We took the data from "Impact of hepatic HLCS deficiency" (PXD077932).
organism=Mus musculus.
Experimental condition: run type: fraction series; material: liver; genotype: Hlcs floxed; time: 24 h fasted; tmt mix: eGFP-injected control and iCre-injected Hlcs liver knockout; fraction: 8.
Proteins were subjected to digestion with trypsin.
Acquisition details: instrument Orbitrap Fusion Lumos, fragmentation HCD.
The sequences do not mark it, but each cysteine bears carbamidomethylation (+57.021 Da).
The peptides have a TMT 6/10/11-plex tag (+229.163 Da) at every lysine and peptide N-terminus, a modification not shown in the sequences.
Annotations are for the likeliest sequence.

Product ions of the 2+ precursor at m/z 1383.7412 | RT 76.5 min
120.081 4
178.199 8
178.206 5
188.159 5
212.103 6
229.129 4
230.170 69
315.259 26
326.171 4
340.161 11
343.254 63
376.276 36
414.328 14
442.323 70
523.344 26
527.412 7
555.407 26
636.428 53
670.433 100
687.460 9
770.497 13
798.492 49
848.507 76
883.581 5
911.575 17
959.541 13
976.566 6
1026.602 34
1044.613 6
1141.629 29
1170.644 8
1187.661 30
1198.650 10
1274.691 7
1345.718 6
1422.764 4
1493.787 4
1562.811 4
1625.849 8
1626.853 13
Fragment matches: 120.081 [imm F], 212.103 [internal-PN], 230.170 [cleaved tag], 315.259 [a1], 326.171 [internal-PDL], 340.161 [internal-PNQ], 343.254 [b1], 376.276 [y1], 414.328 [a2], 442.323 [b2], 523.344 [y2], 527.412 [a3], 555.407 [b3], 636.428 [y3], 670.433 [b4], 770.497 [a5], 798.492 [b5], 848.507 [y5], 883.581 [a6], 911.575 [b6], 959.541 [y6-NH3], 976.566 [y6], 1026.602 [b7], 1141.629 [b8], 1170.644 [y8-NH3], 1187.661 [y8], 1198.650 [b9], 1274.691 [y9], 1345.718 [b10], 1625.849 [y12], 1626.853 [y12 M+1]
Possible identities:
#1 LVIDQIDN(+0.98)GFFSPNQPDLFK (prob. 0.99)
Modifications: deamidation on N8; Calculated mass: 2765.4682 Da; Explained intensity: 94%; Cleavages seen: 17 of 19; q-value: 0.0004; Source protein: Glycogen phosphorylase, liver form (Pygl, Q9ET01); Protein positions: 741-760; Residues whose order the peaks leave open: P13-N14, P16-D17